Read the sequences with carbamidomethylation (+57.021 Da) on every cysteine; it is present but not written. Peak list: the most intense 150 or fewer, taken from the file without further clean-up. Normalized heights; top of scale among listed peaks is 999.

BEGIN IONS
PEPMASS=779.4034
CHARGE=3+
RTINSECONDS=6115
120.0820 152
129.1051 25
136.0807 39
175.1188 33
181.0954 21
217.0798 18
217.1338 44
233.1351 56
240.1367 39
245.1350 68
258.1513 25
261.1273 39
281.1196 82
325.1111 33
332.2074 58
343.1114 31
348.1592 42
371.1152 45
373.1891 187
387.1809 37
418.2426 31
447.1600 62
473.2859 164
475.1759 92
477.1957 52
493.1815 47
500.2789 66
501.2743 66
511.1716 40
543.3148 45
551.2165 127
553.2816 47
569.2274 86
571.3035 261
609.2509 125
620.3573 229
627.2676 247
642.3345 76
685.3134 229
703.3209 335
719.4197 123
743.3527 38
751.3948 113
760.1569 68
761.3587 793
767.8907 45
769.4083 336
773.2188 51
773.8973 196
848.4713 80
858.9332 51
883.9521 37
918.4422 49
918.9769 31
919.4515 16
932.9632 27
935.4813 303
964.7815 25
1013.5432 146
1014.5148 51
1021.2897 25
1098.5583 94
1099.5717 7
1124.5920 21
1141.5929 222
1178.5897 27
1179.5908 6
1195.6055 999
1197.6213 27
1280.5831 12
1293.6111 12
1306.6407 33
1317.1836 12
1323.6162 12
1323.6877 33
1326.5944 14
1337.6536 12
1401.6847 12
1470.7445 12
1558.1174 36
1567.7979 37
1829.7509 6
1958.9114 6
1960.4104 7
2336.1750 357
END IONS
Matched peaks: 175.1188 -> y1 | 473.2859 -> y4 | 620.3573 -> y5 | 719.4197 -> y6 | 848.4713 -> y7 | 935.4813 -> y8 | 1098.5583 -> y9 | 1195.6055 -> y10 | 1323.6877 -> y11 | 1470.7445 -> y12 | 1567.7979 -> y13 | 918.9769 -> y16(2+) | 387.1809 -> b3 | 500.2789 -> b4 | 571.3035 -> b5 | 769.4083 -> b7 | 1013.5432 -> b9 | 1141.5929 -> b10 | 1401.6847 -> b12 | 858.9332 -> b15(2+) | 1178.5897 -> y10-17 | 1306.6407 -> y11-17 | 240.1367 -> b2-18 | 751.3948 -> b7-18 | 543.3148 -> a5 | 348.1592 -> int(PYS) | 373.1891 -> int(PFQ) | 120.0820 -> immonium F | 1179.5908 -> y10-17+i
Peptide: KEEIAPTPFQPYSEVFGLQR [0.99]
Modifications: none
Calculated mass: 2335.1848 Da
Residues the ladder does not order: K1-E3, P6-T7, G17-Q19

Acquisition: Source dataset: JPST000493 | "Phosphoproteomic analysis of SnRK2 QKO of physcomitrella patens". The study looks for phosphoproteins that act downstream of SnRK2 protein kinases in abscisic acid (ABA) signalling in the moss Physcomitrella patens. Phosphoproteomes of a SnRK2 quadruple knockout mutant were measured by label-free LC-MS/MS, presumably alongside wild type. Recorded for this sample: organism: Physcomitrella patens. The peptides come from proteins digested with trypsin. Instrument used: TripleTOF 5600.